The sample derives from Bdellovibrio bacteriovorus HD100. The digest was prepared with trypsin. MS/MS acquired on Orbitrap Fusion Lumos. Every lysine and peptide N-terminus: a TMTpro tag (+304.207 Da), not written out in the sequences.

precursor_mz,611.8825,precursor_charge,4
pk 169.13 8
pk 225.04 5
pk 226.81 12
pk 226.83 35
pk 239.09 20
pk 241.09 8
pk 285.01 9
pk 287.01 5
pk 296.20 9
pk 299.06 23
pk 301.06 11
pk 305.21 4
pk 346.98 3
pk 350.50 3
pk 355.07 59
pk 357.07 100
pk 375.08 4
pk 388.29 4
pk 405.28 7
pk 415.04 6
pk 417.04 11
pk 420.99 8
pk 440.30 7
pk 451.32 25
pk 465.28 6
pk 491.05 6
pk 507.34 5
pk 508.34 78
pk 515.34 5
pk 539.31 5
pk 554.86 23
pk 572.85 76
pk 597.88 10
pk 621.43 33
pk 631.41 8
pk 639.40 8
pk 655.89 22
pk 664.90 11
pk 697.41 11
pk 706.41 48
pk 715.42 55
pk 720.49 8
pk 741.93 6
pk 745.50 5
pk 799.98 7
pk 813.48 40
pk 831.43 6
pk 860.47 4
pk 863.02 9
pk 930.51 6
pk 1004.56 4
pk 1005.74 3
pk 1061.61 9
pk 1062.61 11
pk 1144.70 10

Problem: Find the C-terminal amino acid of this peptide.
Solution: K, lysine.

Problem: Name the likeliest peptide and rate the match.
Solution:
1) RLSLVGVDPSTPVVVLGK (99%)

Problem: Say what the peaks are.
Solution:
int(PVV): 296.20
tag ion: 305.21
y1: 451.32
y2: 508.34
b7²⁺: 515.34
b8²⁺: 572.85
y3: 621.43
b10-H2O²⁺: 655.89
b10²⁺: 664.90
b11-H2O²⁺: 706.41
b11²⁺: 715.42
y4: 720.49
b13²⁺: 813.48
b14²⁺: 863.02
b8: 1144.70

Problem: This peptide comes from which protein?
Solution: Thiosulfate sulfurtransferase (sseA, Q6MKQ0), residues 91 to 108.

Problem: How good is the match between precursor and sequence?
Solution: Calculation gives m/z 611.8829, hence an error of -0.6 ppm.